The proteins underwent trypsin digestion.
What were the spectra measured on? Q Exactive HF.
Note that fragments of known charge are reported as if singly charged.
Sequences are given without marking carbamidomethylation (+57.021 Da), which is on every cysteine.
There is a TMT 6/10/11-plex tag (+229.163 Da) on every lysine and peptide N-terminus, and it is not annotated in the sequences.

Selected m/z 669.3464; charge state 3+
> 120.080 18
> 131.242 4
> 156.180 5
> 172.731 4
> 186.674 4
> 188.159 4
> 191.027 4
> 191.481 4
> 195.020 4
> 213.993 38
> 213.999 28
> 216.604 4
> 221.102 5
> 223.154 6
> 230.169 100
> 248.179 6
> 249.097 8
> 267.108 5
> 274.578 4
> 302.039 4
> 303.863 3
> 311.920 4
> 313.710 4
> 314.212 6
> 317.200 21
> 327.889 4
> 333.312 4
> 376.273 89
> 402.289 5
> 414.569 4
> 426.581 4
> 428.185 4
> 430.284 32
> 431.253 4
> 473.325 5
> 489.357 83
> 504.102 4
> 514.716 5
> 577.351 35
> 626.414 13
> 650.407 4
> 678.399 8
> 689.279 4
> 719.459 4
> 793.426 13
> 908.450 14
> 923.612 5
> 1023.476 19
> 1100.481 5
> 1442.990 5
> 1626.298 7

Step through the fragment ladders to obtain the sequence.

Neutral precursor mass: 2005.017 Da, from m/z 669.3464 at charge 3+.

Series: y; read from: C-terminus; start: water plus a proton (19.018):
y1 376.273: +357.255 = K(+229.16)
y2 489.357: +113.084 = L/I
y3 626.414: +137.057 = H
What is left from the last y ion to MH+: 1379.61 = residues left unassigned

b series (read from the N-terminus; start 1.007, a proton):
b1 317.200: +316.193 = S with the terminal +229.16
b2 430.284: +113.084 = L/I
b3 577.351: +147.067 = F
b4 678.399: +101.048 = T
b5 793.426: +115.027 = D
b6 908.450: +115.024 = D
b7 1023.476: +115.026 = D

Joining the ladders at b 1023.476 and y 626.414: 357.14 = residues left unassigned

Partial sequence: SLFTDDD<357.14>HLK. Leu and Ile weigh the same, so both are written L.

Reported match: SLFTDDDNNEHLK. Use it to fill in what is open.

357.14 Da is NNE, whose residues add up to 357.128.
The peptide's calculated mass is 2005.016 Da.

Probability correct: 99%
Fragment assignments:
y1 376.27
y2 489.36
y3 626.41
y3++ 313.71
b1 317.20
b2 430.28
b3 577.35
b4 678.40
b5 793.43
b6 908.45
b7 1023.48
a2 402.29
a4 650.41
internal EH-H2O 249.10
internal EH 267.11
immonium F 120.08
whole tag 230.17